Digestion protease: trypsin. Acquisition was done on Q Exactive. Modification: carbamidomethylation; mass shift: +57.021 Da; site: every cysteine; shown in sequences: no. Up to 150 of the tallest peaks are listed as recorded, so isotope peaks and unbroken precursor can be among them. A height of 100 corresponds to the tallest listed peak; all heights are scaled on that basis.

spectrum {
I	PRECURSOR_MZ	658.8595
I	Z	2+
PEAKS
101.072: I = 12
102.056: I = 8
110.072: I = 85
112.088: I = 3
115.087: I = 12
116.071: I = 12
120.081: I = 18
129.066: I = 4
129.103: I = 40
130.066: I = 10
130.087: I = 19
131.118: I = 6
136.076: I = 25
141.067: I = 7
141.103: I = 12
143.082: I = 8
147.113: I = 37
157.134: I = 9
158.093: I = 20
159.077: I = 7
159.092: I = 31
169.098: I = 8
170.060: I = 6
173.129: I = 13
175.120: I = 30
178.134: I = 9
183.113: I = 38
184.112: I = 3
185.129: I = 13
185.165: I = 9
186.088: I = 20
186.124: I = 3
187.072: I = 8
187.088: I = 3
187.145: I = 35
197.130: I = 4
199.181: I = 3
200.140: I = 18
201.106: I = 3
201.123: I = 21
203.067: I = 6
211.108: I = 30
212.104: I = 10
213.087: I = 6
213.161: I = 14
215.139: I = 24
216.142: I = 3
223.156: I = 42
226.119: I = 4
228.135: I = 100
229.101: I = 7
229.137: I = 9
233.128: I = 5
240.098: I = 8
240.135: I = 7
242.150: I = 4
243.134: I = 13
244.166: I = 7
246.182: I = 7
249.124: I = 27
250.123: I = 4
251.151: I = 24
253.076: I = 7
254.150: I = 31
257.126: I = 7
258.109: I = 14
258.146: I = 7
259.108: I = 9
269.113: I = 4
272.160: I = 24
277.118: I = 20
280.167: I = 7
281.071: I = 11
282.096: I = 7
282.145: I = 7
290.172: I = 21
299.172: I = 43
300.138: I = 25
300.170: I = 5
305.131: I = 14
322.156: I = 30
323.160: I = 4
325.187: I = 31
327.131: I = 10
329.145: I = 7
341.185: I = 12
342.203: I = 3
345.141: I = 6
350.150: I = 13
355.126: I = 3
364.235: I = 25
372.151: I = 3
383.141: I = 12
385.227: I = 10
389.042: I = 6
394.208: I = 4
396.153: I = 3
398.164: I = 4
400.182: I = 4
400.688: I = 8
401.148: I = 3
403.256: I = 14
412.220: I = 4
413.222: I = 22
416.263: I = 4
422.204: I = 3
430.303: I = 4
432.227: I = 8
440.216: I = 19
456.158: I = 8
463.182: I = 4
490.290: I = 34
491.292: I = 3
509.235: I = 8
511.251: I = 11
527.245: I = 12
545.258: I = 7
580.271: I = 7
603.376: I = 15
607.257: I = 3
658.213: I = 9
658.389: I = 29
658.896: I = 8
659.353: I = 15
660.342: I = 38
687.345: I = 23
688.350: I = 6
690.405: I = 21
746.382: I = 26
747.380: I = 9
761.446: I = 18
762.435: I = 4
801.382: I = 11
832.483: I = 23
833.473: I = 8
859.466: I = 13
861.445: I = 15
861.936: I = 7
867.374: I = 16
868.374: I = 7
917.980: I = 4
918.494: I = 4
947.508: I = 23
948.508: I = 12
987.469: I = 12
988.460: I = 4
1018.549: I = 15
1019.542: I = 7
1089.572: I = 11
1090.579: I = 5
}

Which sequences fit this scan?
LNAADAASLSIE(+14.02)K (0.90)

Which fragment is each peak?
| m/z | ion |
|---|---|
| 228.14 | b2 |
| 299.17 | b3 |
| 129.10 | y1-H2O |
| 147.11 | y1 |
| 490.29 | y4 |
| 211.11 | b2-NH3 |
| 272.16 | y2-H2O |
| 947.51 | y9 |
| 832.48 | y8 |
| 290.17 | y2 |
| 690.41 | y6 |
| 130.09 | y1-NH3 |
| 761.45 | y7 |
| 200.14 | a2 |
| 603.38 | y5 |
| 1018.55 | y10 |
| 258.11 | int(AAD) |
| 403.26 | y3 |
| 948.51 | y9 13C |
| 1089.57 | y11 |
| 229.14 | b2 13C |
| 257.13 | int(NAA) |
| 329.15 | int(AADA) |
| 282.15 | b3-NH3 |
| 345.14 | int(DAAS) |
| 1090.58 | y11 13C |
| 491.29 | y4 13C |
| 372.15 | int(NAAD) |

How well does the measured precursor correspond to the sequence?
Calculated m/z 658.8564 implies an error of +4.6 ppm.

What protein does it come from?
Transaldolase (NCU02136, Q7SE40), residues 264 to 276.

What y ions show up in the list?
y1, y2, y3, y4, y5, y6, y7, y8, y9, y10 and y11.